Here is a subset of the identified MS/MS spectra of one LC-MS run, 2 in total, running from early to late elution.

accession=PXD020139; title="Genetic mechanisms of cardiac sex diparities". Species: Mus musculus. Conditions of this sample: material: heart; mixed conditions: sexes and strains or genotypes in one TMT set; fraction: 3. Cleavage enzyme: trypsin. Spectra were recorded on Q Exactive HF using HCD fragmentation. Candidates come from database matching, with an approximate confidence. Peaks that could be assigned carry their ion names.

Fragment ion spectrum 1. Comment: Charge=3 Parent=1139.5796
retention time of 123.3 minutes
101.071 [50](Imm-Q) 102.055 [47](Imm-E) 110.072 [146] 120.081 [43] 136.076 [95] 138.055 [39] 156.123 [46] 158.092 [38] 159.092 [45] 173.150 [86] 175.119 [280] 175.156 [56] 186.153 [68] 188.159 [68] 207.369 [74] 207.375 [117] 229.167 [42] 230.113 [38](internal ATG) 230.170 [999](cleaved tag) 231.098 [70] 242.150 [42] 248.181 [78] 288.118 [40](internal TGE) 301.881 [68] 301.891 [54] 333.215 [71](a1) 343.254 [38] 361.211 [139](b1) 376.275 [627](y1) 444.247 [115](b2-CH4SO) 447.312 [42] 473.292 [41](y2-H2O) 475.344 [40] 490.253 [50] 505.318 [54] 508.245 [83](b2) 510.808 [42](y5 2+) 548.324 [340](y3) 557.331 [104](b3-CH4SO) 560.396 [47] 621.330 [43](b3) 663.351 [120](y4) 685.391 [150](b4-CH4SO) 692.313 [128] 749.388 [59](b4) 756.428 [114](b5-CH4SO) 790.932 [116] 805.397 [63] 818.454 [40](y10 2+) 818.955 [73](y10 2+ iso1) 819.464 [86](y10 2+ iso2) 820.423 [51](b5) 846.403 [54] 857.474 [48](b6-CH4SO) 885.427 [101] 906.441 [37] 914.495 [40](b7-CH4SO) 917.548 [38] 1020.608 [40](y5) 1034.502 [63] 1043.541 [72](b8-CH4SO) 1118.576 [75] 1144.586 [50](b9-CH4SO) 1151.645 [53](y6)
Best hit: (+229.16)-MM(+15.99)LQATGETITEDDIEELMK(+229.16)DGDK(+229.16) (prob. 0.85); else something else (prob. 0.15)
Calculated mass: 3415.7017 Da
Error: +4.5 ppm
Explained intensity: 60%
Organism: Mus musculus

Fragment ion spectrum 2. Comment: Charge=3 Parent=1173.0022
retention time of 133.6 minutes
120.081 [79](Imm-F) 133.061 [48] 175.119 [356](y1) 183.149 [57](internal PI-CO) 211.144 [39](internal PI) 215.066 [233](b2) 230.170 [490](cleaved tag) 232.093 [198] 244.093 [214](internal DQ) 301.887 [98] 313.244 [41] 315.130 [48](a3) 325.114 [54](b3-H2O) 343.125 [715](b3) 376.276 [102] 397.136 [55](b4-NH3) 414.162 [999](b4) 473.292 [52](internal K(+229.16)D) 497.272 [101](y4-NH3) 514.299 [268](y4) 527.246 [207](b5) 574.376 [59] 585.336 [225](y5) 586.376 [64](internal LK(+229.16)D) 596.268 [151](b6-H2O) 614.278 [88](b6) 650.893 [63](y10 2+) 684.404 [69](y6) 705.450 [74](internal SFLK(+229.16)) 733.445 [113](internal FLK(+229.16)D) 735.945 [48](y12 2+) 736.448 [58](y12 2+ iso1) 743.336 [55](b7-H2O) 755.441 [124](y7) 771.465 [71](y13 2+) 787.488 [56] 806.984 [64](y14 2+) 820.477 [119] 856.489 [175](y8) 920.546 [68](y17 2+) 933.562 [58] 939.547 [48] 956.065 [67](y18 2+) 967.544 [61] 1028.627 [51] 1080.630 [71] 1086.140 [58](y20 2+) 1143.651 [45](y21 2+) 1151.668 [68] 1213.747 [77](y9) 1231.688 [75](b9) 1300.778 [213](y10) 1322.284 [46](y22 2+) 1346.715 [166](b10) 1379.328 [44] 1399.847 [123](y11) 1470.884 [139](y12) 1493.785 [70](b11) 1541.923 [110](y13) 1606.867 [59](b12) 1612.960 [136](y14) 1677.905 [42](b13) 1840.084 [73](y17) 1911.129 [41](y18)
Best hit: (+42.01)-GDQALSFLK(+229.16)DFLAGGIAAAVSK(+229.16)TAVAPIER (prob. 0.99)
Calculated mass: 3515.9757 Da
Error: +2.6 ppm
Explained intensity: 86%
Organism: Mus musculus